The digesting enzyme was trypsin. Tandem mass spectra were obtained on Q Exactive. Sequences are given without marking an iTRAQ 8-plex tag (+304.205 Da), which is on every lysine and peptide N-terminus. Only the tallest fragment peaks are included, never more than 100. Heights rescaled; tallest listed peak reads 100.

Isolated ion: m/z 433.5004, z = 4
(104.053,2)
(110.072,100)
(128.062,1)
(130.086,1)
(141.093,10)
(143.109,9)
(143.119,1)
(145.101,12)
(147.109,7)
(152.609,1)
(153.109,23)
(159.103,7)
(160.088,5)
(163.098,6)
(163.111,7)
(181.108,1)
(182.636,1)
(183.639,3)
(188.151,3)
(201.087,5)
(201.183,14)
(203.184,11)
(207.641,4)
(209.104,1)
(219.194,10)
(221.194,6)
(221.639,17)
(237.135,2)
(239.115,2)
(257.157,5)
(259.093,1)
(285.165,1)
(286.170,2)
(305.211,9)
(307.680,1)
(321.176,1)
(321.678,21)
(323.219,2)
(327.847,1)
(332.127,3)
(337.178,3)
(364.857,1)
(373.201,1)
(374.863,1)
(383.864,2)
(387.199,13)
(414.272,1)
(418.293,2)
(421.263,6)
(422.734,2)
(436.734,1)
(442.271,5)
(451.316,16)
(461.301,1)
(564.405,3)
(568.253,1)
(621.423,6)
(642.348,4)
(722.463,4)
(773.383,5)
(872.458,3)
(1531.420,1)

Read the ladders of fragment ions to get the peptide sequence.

Precursor record: m/z 433.5004 | charge 4+ | neutral mass 1729.972 Da.

y series, reading in from the C-terminus, initial value water plus a proton (19.018):
y1 451.316: +432.298 = K(+304.21)
y2 564.405: +113.089 = L/I
y3 621.423: +57.018 = G
y4 722.463: +101.040 = T
What remains between the final y ion and the whole peptide (MH+)? 1008.52 = an open gap

For the b series, read from the N-terminus and start from a proton (1.007):
b1 442.271: +441.264 = H with the terminal +304.21
b3 642.348: +200.077 = possibly A + E, or C + P
b4 773.383: +131.035 = M
b5 872.458: +99.075 = V

b 872.458 plus y 722.463 differs from the neutral mass plus two protons by 137.07 = H

Putting the steps together: H[200.077]MVHTGLK. This is not a full sequence. L = Leu or Ile.

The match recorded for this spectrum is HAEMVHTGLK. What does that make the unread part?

Gap 200.077 -> AE (200.080)
Its calculated mass is 1729.976 Da, and the precursor gives 1729.972.

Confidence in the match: 0.99
Labelled peaks: 110.072 H immonium, 321.678 b(3)²⁺, 221.639 b(1)²⁺, 451.316 y(1), 387.199 b(4)²⁺, 305.211 tag ion, 621.423 y(3), 421.263 y(5)-H2O²⁺, 442.271 b(1), 201.087 internal AE, 773.383 b(4), 257.157 b(2)²⁺, 642.348 b(3), 722.463 y(4), 337.178 b(6)³⁺, 872.458 b(5), 332.127 internal AEM, 564.405 y(2), 104.053 M immonium, 239.115 internal HT, 237.135 internal VH, 436.734 b(5)²⁺, 414.272 a(1)